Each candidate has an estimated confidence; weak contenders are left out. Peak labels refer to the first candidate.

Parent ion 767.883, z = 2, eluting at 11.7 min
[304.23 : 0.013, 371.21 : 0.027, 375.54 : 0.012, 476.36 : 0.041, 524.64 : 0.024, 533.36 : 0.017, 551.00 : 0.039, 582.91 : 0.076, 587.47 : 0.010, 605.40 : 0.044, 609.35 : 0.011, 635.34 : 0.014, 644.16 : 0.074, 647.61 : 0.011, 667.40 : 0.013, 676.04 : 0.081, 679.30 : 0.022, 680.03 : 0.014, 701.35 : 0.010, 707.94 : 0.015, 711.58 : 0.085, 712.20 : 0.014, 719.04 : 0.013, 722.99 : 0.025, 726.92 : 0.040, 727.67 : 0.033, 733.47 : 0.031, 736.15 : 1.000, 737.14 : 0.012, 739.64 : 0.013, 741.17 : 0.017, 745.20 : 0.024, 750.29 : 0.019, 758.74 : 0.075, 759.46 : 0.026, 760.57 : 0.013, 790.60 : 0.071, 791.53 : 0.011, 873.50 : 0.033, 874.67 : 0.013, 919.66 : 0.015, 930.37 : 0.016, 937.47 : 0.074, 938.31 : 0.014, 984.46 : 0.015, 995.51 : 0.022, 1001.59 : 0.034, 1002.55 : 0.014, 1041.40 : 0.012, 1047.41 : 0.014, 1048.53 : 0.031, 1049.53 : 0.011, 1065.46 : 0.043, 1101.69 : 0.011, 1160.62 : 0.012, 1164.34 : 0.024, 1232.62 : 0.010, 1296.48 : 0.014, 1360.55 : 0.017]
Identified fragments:
| m/z | ion |
|---|---|
| 476.36 | y4+ |
| 605.40 | y5+ |
| 733.47 | y6+ |
| 790.60 | y7+ |
| 937.47 | y8+ |
| 1065.46 | y9+ |
| 582.91 | y10++ |
| 676.04 | y12++ |
| 711.58 | y13++ |
| 371.21 | b4+ |
| 745.20 | b7+ |
| 1048.53 | y9-NH3+ |
| 791.53 | y7+ iso1 |
| 938.31 | y8+ iso1 |
| 1049.53 | y9-NH3+ iso1 |
Suggested sequence: IAGEVQM[+15.9949]GKETAER (99%)
PTMs: oxidation on M7
Bond coverage: 9 of 13
Order not shown by the fragments: G3-E4, T11-R14

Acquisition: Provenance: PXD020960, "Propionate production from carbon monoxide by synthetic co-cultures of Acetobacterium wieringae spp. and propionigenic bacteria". The study covers Acetobacterium wieringae and Anaerotignum neopropionicum DSM 3847. Sample details: strain: Acetobacterium wieringae strain JM + Anaerotignum neopropionicum DSM 3847; material: cell pellet; treatment: carbon monoxide with 20 mM acetate; medium: basal medium with 1 mM formate, 0.1 g/L yeast extract, 20 mM acetate, CO/N2/CO2 (50:30:20) headspace; time: day 15; extract: SDS lysate, in-gel trypsin digest; fraction: gel slice 2. Protein digestion was performed with trypsin. Spectra were recorded on LTQ Orbitrap using CID fragmentation. Fragment m/z values are accurate only to about 0.5.